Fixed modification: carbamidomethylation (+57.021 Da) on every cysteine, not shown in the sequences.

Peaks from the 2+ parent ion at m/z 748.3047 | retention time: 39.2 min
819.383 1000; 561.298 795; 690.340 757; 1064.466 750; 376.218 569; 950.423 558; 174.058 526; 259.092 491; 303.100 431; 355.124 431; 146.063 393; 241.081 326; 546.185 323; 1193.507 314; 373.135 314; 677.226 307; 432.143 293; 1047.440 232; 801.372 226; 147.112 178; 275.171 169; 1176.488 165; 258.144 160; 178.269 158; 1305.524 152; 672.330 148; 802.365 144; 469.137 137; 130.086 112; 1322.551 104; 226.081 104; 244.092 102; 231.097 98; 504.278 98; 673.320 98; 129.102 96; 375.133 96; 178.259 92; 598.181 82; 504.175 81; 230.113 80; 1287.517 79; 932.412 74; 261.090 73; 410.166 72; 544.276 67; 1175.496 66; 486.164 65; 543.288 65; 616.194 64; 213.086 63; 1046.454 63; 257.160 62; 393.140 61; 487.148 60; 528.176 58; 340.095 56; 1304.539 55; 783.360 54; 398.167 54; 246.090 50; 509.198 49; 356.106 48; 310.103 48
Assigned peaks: 147.112 -> y1 +K, 275.171 -> y2 +Q, 376.218 -> y3 +T, 504.278 -> y4 +Q, 561.298 -> y5 +G, 690.340 -> y6 +E, 819.383 -> y7 +E, 950.423 -> y8 +M, 1064.466 -> y9 +N, 1193.507 -> y10 +E, 1322.551 -> y11 +E, 174.058 -> b1 +[Acetyl]-M, 303.100 -> b2 +E, 432.143 -> b3 +E, 546.185 -> b4 +N, 677.226 -> b5 +M, 129.102 -> y1-H2O, 130.086 -> y1-NH3, 257.160 -> y2-H2O, 258.144 -> y2-NH3, 543.288 -> y5-H2O, 544.276 -> y5-NH3, 672.330 -> y6-H2O, 673.320 -> y6-NH3, 801.372 -> y7-H2O, 932.412 -> y8-H2O, 1046.454 -> y9-H2O, 1047.440 -> y9-NH3, 1175.496 -> y10-H2O, 1176.488 -> y10-NH3, 1304.539 -> y11-H2O, 1305.524 -> y11-NH3, 528.176 -> b4-H2O, 146.063 -> a1, 226.081 -> int(EN-H2O), 230.113 -> int(QT), 231.097 -> int(EE-CO), 241.081 -> int(EE-H2O), 244.092 -> int(EN), 246.090 -> int(NM), 259.092 -> int(EE), 261.090 -> int(ME), 355.124 -> int(EEN-H2O), 373.135 -> int(EEN), 375.133 -> int(ENM), 504.175 -> int(EENM)
Candidate: [Acetyl]-MEENMEEGQTQK
Posterior probability: 0.99
Modified residues: acetylation on the N-terminus
Chemical formula: C58H94N16O26S2
Calculated monoisotopic mass: 1494.5967 Da
Error: -1.2 ppm
Intensity explained: 89%
Protein match: Neuronal membrane glycoprotein M6-a (GPM6A, A0A8I5MVU4)
Neutral mass: 1494.595 Da
Order not shown by the fragments: none

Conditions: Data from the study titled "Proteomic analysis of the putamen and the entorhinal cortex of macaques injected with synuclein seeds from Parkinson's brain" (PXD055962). Conditions of this sample: organism: Papio (baboon). Protease: trypsin. Spectra were acquired by HCD fragmentation; the instrument was Orbitrap Fusion Lumos.